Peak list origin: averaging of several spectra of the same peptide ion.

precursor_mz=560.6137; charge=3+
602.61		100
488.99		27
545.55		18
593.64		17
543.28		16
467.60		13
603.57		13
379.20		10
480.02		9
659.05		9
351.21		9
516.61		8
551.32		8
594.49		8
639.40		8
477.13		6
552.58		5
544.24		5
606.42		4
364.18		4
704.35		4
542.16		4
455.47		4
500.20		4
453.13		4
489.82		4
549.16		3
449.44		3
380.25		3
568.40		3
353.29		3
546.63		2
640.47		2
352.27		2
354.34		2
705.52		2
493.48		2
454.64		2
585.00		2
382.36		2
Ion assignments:
  602.61 y12++
  488.99 y10++
  545.55 y11++
  379.20 b4-H3PO4
  659.05 y13++
  477.13 b4
  606.42 b6-H3PO4
  364.18 b3
  704.35 b6
  380.25 b4-H3PO4 M+1
First choice: Q[Gln->pyro-Glu]AT[Phospho]INIGTIGHVAHGK
Match confidence: 85%
Other candidates: n/a
Chemical formula: C70H115N22O24P
Bonds covered: 4 of 15
Stretches of unproven order: Q1-T3, G7-K16

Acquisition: Sample source (organism): Plasmodium falciparum. MS/MS fragmentation: CID. Fragment tolerance: 0.5 m/z.